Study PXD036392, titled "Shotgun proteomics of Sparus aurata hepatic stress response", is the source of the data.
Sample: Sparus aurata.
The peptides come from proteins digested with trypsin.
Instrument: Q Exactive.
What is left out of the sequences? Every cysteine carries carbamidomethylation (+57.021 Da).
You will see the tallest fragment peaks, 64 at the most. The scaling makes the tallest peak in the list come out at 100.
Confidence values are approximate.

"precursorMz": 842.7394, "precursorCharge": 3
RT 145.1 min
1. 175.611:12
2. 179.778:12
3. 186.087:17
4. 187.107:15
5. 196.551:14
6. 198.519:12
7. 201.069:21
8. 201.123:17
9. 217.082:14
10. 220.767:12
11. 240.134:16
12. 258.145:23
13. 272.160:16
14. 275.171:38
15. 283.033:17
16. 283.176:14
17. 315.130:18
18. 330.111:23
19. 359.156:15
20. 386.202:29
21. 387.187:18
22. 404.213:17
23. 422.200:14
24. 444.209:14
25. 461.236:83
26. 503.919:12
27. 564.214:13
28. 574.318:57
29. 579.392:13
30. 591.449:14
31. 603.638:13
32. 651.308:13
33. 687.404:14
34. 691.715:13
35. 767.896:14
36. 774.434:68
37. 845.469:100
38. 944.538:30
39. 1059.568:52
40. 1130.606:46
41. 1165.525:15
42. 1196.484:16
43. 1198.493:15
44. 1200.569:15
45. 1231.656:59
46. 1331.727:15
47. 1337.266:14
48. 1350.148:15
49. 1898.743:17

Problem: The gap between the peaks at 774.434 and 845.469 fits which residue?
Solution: The observed gap, 71.035, agrees with the residue mass of alanine (A), 71.037.

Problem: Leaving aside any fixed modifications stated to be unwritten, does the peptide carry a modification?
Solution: No.

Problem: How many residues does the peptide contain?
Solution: Length: 24 residues.

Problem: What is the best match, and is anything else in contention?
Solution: MSESFTEQAGQVTADVASLLGEQK (firm)

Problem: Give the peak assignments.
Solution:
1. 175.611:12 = ?
2. 179.778:12 = ?
3. 186.087:17 = internal-GQ
4. 187.107:15 = ?
5. 196.551:14 = ?
6. 198.519:12 = ?
7. 201.069:21 = b2-H2O
8. 201.123:17 = internal-VT
9. 217.082:14 = internal-SE
10. 220.767:12 = ?
11. 240.134:16 = ?
12. 258.145:23 = y2-NH3
13. 272.160:16 = internal-VTA
14. 275.171:38 = y2
15. 283.033:17 = ?
16. 283.176:14 = ?
17. 315.130:18 = internal-GEQ
18. 330.111:23 = b3-H2O
19. 359.156:15 = internal-TEQ
20. 386.202:29 = y3-H2O
21. 387.187:18 = y3-NH3
22. 404.213:17 = y3
23. 422.200:14 = ?
24. 444.209:14 = y4-NH3
25. 461.236:83 = y4
26. 503.919:12 = ?
27. 564.214:13 = b5-H2O
28. 574.318:57 = y5
29. 579.392:13 = ?
30. 591.449:14 = ?
31. 603.638:13 = ?
32. 651.308:13 = ?
33. 687.404:14 = y6
34. 691.715:13 = ?
35. 767.896:14 = ?
36. 774.434:68 = y7
37. 845.469:100 = y8
38. 944.538:30 = y9
39. 1059.568:52 = y10
40. 1130.606:46 = y11
41. 1165.525:15 = ?
42. 1196.484:16 = b11
43. 1198.493:15 = ?
44. 1200.569:15 = ?
45. 1231.656:59 = y12
46. 1331.727:15 = ?
47. 1337.266:14 = ?
48. 1350.148:15 = ?
49. 1898.743:17 = ?